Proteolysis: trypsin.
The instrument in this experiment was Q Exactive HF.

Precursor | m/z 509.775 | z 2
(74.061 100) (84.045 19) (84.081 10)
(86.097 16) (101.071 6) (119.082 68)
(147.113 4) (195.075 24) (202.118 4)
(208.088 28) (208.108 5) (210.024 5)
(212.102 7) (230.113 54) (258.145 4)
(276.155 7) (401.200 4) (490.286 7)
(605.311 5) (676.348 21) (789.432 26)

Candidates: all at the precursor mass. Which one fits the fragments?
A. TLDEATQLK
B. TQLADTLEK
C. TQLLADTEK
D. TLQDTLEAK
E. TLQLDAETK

B, that is, TQLADTLEK.

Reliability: 99%
Ion assignments: 74.061 is a1, 84.045 is imm(E-18), 84.081 is imm(K-17), 86.097 is imm(L/I), 101.071 is imm(Q), 147.113 is y1, 202.118 is a2, 212.102 is b2-18, 230.113 is b2, 258.145 is y2-18, 276.155 is y2, 401.200 is internal LADT, 490.286 is y4, 605.311 is y5, 676.348 is y6, 789.432 is y7